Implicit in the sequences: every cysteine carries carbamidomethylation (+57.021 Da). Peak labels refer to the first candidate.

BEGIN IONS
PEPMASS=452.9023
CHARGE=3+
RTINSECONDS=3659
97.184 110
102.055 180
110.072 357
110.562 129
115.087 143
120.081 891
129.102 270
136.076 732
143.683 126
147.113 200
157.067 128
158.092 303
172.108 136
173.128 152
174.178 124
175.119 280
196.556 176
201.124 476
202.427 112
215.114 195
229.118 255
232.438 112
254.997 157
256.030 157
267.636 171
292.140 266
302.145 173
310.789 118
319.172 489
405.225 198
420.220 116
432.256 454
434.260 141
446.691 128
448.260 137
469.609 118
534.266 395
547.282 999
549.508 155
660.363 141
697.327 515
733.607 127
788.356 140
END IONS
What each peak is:
  175.119 y1
  319.172 y3
  432.256 y4
  547.282 y5
  660.363 y6
  292.140 b3
  405.225 b4
  534.266 b5
  267.636 b5²⁺
  697.327 b6
  158.092 y1-NH3
  215.114 y2-NH3
  302.145 y3-NH3
  173.128 internal-IS-CO
  201.124 internal-IS
  229.118 internal-ID
  102.055 imm. E
  110.072 imm. H
  136.076 imm. Y
Top candidate: PGHLEYIDISGR [99%]
Chemical formula: C60H93N17O19
Theoretical neutral mass: 1355.6834 Da
Matched intensity: 62%
Protein match: Glutaredoxin (thioltransferase) (GLRX, A0A671U4I7)
Protein positions: 40-51
Neutral mass: 1355.685 Da
Residues the ladder does not order: P1-H3, S10-G11

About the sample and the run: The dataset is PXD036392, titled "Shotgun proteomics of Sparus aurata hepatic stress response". Source species: Sparus aurata. Label-free shotgun proteomics of gilthead seabream liver to characterise the hepatic stress response. Three separate trials (overcrowding, repeated net handling with air exposure, and hypoxia) each compared a control group with a challenged group in triplicate tanks, with two fish sampled per tank. Recorded for this sample: material: liver; trial: overcrowding; time: 54 days. Proteins were cut into peptides with trypsin. Run on Q Exactive.